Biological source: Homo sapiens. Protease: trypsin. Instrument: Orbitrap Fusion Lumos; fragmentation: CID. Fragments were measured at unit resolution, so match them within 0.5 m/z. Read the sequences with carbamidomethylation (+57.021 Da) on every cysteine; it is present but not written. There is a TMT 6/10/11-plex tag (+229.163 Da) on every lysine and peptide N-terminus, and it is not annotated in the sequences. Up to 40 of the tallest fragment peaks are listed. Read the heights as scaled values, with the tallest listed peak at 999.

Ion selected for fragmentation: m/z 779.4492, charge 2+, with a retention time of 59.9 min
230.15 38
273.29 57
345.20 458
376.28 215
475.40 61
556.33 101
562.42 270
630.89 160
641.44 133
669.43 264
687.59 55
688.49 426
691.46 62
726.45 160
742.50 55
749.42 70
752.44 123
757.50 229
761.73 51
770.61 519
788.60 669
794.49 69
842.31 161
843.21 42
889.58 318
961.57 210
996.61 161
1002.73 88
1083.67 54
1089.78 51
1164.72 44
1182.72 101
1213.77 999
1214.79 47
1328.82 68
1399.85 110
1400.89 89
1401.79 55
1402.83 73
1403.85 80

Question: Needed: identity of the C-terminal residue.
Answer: Residue: lysine (K).

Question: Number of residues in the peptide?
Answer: 10 residues in total.

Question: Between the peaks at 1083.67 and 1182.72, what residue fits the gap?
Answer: The gap is 99.05, which matches valine (V), residue mass 99.07.

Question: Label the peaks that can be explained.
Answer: 376.28 = y1 +K | 475.40 = y2 +V | 562.42 = y3 +S | 691.46 = y4 +E | 788.60 = y5 +P | 889.58 = y6 +T | 1002.73 = y7 +L | 1213.77 = y9 +PN | 345.20 = b1 +D | 556.33 = b3 +PN | 669.43 = b4 +L | 996.61 = b7 +TPE | 1083.67 = b8 +S | 1182.72 = b9 +V | 752.44 = b5-H2O | 1164.72 = b9-H2O | 641.44 = a4 | 742.50 = a5 | 770.61 = parent-H2O^2 | 1214.79 = y9 13C

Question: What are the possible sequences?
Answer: DPNLTPESVK - secure, 99%

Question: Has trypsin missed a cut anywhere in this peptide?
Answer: There are none.

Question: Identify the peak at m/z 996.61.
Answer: Ion b7 is the peak at m/z 996.61: the first 7 residues (DPNLTPE), charge 1+.